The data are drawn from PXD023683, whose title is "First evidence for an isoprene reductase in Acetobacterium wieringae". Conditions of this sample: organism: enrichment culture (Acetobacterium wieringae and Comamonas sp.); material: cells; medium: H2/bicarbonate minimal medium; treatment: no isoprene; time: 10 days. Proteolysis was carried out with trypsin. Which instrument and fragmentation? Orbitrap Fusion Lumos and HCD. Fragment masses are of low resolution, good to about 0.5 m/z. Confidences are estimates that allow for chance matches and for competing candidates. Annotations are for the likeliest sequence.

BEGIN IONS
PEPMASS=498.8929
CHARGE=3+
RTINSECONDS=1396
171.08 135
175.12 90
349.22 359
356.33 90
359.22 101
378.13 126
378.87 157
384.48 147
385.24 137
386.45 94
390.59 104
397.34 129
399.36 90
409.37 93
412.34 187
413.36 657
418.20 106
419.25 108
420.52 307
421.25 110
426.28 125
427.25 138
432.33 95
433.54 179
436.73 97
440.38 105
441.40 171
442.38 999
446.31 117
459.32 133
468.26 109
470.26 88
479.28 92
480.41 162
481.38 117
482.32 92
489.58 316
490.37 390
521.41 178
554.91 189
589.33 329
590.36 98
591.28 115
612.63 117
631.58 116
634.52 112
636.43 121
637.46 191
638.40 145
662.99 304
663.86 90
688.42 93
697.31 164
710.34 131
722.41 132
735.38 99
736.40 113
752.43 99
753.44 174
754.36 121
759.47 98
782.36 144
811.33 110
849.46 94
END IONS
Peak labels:
mz,ion
171.08,b(2)
175.12,y(1)
426.28,y(3)
442.38,y(11)^3+
554.91,y(9)^2+
589.33,y(4) or b(6)
612.63,y(10)^2+
662.99,y(11)^2+
688.42,y(5)
736.40,b(7)
759.47,y(6)
Putative IDs:
  AVTDSDM(ox)AVYHNR (90%)
Theoretical neutral mass: 1493.6569 Da | Precursor error: -0.0 ppm | Share of listed intensity explained: 25% | Bonds covered: 7 of 12 | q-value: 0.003 | Precursor neutral mass: 1493.657 Da